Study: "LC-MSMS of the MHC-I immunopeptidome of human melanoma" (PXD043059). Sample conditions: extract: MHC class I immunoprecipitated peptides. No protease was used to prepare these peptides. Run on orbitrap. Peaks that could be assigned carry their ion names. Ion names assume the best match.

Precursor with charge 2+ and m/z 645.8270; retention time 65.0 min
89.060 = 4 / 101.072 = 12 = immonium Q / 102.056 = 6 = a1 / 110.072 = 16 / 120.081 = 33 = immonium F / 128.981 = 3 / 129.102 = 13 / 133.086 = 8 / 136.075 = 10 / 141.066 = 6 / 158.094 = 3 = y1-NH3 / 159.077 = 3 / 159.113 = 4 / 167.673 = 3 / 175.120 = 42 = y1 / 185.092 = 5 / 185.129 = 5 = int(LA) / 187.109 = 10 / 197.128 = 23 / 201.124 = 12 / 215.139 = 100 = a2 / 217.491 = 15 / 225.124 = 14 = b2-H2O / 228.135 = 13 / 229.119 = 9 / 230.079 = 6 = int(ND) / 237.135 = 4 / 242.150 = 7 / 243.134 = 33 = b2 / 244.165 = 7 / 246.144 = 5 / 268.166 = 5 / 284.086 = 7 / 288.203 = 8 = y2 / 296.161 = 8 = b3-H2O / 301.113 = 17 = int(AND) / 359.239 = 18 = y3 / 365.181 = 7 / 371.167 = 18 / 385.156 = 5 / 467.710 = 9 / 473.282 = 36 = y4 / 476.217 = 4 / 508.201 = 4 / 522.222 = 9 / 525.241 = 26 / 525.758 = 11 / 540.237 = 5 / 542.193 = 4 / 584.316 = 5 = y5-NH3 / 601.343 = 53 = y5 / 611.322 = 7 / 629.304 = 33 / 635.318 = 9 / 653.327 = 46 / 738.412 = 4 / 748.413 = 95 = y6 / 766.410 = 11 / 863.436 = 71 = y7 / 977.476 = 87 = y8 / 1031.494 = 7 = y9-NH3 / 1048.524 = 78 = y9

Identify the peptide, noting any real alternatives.
ELANDFQNALR
Probability correct: 0.99
Close rivals: -

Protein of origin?
Protein odr-4 homolog (ODR4, Q5SWX8), residues 99 to 109.

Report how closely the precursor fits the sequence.
The expected m/z is 645.8255, making the error +2.3 ppm.

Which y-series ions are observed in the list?
y1, y2, y3, y4, y5, y6, y7, y8 and y9.